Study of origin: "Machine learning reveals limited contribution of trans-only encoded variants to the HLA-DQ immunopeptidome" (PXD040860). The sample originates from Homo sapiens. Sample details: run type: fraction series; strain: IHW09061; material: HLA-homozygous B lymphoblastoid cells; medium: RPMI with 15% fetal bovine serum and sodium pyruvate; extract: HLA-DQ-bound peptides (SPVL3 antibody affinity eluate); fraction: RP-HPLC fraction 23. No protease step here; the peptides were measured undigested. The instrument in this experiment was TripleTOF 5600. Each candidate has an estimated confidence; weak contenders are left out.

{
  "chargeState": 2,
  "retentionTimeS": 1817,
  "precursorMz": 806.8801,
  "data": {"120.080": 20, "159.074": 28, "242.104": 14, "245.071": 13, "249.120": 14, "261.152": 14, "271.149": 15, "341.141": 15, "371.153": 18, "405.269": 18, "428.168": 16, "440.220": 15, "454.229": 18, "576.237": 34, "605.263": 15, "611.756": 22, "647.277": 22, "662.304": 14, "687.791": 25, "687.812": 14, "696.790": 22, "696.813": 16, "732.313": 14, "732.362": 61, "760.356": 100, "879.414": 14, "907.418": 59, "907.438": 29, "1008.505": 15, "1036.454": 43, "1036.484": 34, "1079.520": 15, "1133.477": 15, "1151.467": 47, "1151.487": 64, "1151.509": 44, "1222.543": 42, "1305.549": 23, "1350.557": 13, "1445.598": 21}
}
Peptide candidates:
1. DSSRSNLFEDATSAL	almost certain, 99%
Formula: C66H105N19O28 | Theoretical neutral mass: 1611.7376 Da | Share of listed intensity explained: 46% | Bonds covered: 7 of 14 | Protein: UV excision repair protein RAD23 homolog B (RAD23B, P54727) | Species: Homo sapiens | Measured neutral mass: 1611.746 Da
Fragment ions:
b7	760.356
b10	1151.487
a7	732.362
b8	907.418
b11	1222.543
b9	1036.484
b12-H2O	1305.549
b6	647.277
Imm-F	120.080
b13-H2O²⁺	696.813
b10-H2O	1133.477
b14-H2O²⁺	732.313
b12²⁺	662.304